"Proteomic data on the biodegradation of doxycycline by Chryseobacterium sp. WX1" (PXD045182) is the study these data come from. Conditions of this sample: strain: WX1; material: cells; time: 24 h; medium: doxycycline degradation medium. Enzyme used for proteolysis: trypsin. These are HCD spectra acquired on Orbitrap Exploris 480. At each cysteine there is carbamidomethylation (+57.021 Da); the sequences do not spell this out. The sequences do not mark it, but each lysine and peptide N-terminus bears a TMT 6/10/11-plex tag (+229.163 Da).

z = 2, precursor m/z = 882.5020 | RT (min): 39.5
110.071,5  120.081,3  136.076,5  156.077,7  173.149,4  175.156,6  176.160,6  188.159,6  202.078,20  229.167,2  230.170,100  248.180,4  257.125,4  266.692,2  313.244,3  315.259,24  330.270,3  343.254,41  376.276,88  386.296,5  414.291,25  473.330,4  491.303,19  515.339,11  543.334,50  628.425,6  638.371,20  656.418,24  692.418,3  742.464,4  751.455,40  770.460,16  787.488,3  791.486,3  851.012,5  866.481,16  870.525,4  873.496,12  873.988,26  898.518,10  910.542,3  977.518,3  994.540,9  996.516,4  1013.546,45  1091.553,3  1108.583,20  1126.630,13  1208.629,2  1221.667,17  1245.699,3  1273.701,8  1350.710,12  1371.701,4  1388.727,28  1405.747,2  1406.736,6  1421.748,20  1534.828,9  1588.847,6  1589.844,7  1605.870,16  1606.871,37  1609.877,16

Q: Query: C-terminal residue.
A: K, that is, lysine.

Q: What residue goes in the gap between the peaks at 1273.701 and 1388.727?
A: A difference of 115.026 is observed; it matches aspartate (D), residue mass 115.027.

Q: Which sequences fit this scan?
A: {"LAELNQDLFDK": "99%"}

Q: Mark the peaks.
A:
- imm F, 120.081
- whole tag, 230.170
- a_1, 315.259
- b_1, 343.254
- y_1, 376.276
- a_2, 386.296
- b_2, 414.291
- y_2, 491.303
- a_3, 515.339
- b_3, 543.334
- a_4, 628.425
- y_3, 638.371
- b_4, 656.418
- a_5, 742.464
- y_4, 751.455
- b_5, 770.460
- y_5, 866.481
- a_6, 870.525
- prec-18^2+, 873.496
- prec-17^2+, 873.988
- b_6, 898.518
- y_6-17, 977.518
- y_6, 994.540
- b_7-17, 996.516
- b_7, 1013.546
- y_7-17, 1091.553
- y_7, 1108.583
- b_8, 1126.630
- y_8, 1221.667
- a_9, 1245.699
- b_9, 1273.701
- y_9, 1350.710
- b_10-17, 1371.701
- b_10, 1388.727
- y_10, 1421.748